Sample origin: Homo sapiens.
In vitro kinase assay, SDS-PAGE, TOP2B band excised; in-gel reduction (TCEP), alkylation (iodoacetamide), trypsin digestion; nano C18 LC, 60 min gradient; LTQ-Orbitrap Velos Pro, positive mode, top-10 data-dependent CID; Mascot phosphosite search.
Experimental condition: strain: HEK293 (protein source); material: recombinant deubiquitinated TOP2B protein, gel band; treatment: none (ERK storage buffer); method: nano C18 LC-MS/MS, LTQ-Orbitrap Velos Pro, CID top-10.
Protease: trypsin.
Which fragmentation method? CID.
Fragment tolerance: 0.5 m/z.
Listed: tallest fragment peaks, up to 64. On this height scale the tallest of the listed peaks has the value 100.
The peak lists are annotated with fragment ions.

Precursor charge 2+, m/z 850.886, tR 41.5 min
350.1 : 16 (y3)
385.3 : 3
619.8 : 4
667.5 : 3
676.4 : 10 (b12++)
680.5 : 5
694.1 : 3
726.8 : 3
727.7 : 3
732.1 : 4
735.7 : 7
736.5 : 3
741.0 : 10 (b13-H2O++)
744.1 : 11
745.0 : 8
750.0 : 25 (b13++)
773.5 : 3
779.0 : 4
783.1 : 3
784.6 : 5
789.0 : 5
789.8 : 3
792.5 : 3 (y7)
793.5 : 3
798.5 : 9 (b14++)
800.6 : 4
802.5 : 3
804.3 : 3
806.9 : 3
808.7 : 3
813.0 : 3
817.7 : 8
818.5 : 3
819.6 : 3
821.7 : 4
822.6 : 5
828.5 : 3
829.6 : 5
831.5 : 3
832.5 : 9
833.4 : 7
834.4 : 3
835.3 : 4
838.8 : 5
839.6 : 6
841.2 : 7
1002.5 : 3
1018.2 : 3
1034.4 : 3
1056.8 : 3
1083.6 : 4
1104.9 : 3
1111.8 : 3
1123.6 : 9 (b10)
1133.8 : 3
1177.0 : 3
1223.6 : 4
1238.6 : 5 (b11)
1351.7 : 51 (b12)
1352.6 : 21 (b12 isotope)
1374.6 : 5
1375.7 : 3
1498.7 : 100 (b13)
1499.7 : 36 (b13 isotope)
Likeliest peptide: KTSFDQDSDVDIFPS
Confidence: 99%
PTMs: none; Chemical formula: C74H109N17O29; Calculated monoisotopic mass: 1699.7577 Da; Share of listed intensity explained: 58%; From protein: DNA topoisomerase 2-beta (TOP2B, Q02880); Neutral mass: 1699.757 Da; Peptide ends: one end was not made by the enzyme; Residues the ladder does not order: K1-S8, D9-V10